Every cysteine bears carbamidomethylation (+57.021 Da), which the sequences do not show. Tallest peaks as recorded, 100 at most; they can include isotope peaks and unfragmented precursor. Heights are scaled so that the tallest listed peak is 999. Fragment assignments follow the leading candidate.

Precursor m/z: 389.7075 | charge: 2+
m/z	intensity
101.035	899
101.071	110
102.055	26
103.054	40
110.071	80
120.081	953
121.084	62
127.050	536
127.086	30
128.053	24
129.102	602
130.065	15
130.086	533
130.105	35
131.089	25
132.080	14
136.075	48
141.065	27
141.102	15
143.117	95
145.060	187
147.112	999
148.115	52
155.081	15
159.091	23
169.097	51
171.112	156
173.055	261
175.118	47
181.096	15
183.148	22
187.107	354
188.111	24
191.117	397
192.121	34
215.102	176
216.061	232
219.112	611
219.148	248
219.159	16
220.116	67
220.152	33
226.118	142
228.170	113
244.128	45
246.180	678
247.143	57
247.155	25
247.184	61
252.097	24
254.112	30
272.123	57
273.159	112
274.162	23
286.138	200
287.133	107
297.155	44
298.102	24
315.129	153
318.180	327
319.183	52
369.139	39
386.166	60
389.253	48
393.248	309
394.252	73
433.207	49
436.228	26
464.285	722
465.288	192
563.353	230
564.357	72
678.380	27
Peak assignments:
101.035  b1
120.081  immonium F
121.084  immonium F M+1
129.102  y1-H2O
130.086  y1-NH3
130.105  y1-H2O M+1
131.089  y1-NH3 M+1
143.117  internal VA-CO
147.112  y1
148.115  y1 M+1
171.112  internal VA
187.107  internal DV-CO
188.111  internal DV-CO M+1
191.117  internal AF-CO
192.121  internal AF-CO M+1
215.102  internal DV
216.061  b2
219.112  internal AF
219.148  internal FV-CO
220.116  internal AF M+1
220.152  internal FV-CO M+1
228.170  y2-H2O
246.180  y2
247.143  internal FV
247.184  y2 M+1
286.138  internal DVA
287.133  a3
315.129  b3
318.180  internal VAF
319.183  internal VAF M+1
386.166  b4
393.248  y3
394.252  y3 M+1
433.207  internal DVAF
464.285  y4
465.288  y4 M+1
563.353  y5
564.357  y5 M+1
678.380  y6
Candidate: [+43.0058]-GDVAFVK
Posterior probability: 90%
Other candidates: none
PTMs: carbamylation on the N-terminus | Calculated mass: 777.4021 Da | Precursor mass error: -2.1 ppm | Matched intensity: 82%

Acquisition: organism=Rattus norvegicus. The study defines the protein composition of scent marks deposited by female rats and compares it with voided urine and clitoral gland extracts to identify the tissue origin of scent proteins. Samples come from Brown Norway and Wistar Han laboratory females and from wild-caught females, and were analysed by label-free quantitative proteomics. Scent marks, urine or clitoral gland extracts diluted in 25 mM ammonium bicarbonate, in-solution trypsin digestion; nanoLC C18 (50 cm) 3-40% acetonitrile gradient, Q Exactive or Q Exactive HF, DDA top-10 HCD, label-free quantification. Conditions of this sample: method: nanoLC-MS/MS, data-dependent acquisition, label-free. Digestion enzyme: trypsin.